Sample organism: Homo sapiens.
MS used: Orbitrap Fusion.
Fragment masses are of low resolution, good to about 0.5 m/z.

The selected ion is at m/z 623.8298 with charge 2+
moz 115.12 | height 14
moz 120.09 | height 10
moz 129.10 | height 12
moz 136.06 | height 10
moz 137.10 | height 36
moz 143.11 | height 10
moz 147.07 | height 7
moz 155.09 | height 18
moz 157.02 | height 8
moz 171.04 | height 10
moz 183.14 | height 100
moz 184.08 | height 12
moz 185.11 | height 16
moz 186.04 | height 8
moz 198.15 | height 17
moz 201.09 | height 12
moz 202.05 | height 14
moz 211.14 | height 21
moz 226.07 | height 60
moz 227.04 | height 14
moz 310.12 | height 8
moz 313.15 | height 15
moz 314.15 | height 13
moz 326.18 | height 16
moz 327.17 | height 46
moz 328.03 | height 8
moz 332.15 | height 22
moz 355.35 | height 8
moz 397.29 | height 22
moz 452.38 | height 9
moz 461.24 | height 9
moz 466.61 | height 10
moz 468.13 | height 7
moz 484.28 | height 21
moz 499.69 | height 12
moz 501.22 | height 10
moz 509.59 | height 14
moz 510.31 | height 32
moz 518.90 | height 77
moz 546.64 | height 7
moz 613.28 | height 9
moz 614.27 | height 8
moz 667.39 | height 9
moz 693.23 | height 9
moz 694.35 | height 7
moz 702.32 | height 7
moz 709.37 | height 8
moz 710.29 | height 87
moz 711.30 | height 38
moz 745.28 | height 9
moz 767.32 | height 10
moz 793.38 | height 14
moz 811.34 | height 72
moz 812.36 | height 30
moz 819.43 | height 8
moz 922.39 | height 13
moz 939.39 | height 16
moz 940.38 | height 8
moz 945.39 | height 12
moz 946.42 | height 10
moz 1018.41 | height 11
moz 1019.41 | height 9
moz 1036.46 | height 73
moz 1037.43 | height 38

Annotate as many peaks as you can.
155.09 y1, 326.18 y3, 397.29 y4, 484.28 y5, 613.28 y6, 710.29 y7, 811.34 y8, 939.39 y9, 1036.46 y10, 518.90 y10++, 211.14 b2, 137.10 y1-H2O, 793.38 y8-H2O, 922.39 y9-NH3, 745.28 b7-H2O, 183.14 a2, 711.30 y7 iso1, 812.36 y8 iso1, 940.38 y9 iso1, 1037.43 y10 iso1

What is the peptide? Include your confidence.
PIPQTPESAGNK(+8) (0.99)

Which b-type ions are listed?
b2.